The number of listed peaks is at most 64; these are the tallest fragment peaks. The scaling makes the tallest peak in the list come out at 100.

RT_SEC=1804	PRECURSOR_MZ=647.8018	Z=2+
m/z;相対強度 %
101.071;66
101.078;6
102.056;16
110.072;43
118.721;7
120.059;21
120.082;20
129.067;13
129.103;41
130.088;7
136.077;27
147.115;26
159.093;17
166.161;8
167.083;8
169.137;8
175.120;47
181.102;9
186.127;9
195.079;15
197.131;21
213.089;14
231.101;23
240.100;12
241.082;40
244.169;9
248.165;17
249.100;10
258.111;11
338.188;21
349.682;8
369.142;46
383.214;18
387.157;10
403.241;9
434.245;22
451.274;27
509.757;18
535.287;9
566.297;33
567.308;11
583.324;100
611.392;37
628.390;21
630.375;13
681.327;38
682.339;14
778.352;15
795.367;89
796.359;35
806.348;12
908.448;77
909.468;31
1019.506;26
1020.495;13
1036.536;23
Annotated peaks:
175.120	y1+
338.188	y2+
451.274	y3+
566.297	y4+
681.327	y5+
795.367	y6+
908.448	y7+
387.157	b3+
434.245	y3-NH3+
778.352	y6-NH3+
1019.506	y8-NH3+
509.757	y8-H2O++
241.082	b2-H2O+
369.142	b3-H2O+
102.056	a1+
231.101	a2+
240.100	internal EQ-H2O
258.111	internal EQ
101.071	imm Q
136.077	imm Y
Proposed sequence: EEQLNDDLYR (99%)
Formula: C54H83N15O22 | Theoretical neutral mass: 1293.5837 Da | Mass error: +4.1 ppm | Bonds covered: 7 of 9 | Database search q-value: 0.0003 | Taxon: Saccharomyces cerevisiae | Observed mass: 1293.589 Da

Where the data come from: Species: Saccharomyces cerevisiae. Conditions of this sample: material: mitochondria; genotype: fmp40 deletion; method: Orbitrap Exploris 480, DDA positive mode. enzyme=trypsin. Acquired with HCD fragmentation.